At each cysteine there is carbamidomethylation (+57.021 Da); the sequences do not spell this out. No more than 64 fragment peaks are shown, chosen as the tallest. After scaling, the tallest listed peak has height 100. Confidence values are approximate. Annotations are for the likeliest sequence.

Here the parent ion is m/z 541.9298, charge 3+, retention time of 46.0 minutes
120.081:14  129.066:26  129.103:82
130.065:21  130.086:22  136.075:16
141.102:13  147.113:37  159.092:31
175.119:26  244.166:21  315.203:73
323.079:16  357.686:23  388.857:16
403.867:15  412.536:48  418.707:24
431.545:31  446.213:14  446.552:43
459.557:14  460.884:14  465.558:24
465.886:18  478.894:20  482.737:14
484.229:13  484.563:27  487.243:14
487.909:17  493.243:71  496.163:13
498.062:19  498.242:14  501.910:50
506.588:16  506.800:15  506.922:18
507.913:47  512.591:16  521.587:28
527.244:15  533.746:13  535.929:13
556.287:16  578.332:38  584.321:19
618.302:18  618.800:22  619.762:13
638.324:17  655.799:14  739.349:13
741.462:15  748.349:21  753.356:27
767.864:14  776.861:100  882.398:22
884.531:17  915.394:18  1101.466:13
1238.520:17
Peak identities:
  147.113 y1
  244.166 y2
  315.203 y3
  748.349 y15(2+)
  753.356 b7
  739.349 b15(2+)
  129.103 y1-H2O
  130.086 y1-NH3
  638.324 y6-H2O
  418.707 b8-H2O(2+)
  535.929 precursor-H2O(3+)
Candidate: QQPDARGTGGEPDAPK (90%)
Molecular formula: C66H106N22O26
Calculated monoisotopic mass: 1622.7649 Da
Mass error: +1.7 ppm
Explained intensity: 22%
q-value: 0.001
Source protein: Zinc finger and BTB domain containing 40 (Zbtb40, Q6PCS8)
Observed mass: 1622.768 Da

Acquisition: Species in the dataset: Homo sapiens and Mus musculus. Cleavage enzyme: trypsin. The spectra were recorded on Q Exactive.